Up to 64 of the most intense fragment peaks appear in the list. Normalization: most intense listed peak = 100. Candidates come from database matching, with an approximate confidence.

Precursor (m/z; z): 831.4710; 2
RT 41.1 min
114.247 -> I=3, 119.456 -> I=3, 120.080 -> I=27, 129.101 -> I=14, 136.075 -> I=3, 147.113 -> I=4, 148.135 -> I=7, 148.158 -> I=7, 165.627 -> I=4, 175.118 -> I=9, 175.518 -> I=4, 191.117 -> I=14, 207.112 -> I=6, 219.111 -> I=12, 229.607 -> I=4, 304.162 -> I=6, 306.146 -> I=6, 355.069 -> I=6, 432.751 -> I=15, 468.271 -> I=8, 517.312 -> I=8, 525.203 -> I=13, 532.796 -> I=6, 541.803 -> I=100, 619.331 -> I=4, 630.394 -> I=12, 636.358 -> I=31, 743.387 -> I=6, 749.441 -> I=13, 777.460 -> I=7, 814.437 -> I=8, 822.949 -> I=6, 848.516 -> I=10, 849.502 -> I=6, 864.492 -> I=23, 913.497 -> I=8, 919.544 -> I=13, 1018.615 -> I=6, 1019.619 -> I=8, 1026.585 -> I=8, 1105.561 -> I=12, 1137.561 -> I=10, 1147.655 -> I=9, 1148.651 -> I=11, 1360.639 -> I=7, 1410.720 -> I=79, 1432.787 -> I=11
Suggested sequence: TKDGLEVAVLPHNIR (confidence 98%)
PTMs: none
Calculated mass: 1660.9261 Da
Share of listed intensity explained: 26%
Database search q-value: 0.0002
Protein: Protein RRP5 homolog (PDCD11, Q14690)
Position in protein: 647-661
Taxon: Homo sapiens
Neutral mass: 1660.927 Da
Assignments:
ion	m/z
y1	175.118
y5	636.358
y6	749.441
y7	848.516
y8	919.544
y9	1018.615
y10	1147.655
y13	1432.787
b7	743.387
b8	814.437
b9	913.497
b10	1026.585
y5-NH3	619.331
parent-NH3++	822.949
y10 iso1	1148.651

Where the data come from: The sample analysed here came from Homo sapiens. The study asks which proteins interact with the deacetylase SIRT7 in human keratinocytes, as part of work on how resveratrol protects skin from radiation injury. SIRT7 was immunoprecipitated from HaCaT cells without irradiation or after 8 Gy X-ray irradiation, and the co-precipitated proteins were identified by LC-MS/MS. The sample: strain: HaCaT; material: keratinocyte cell lysate; medium: DMEM with 10% fetal bovine serum. Digestion: trypsin. The instrument was Orbitrap Fusion, and the fragmentation method was HCD.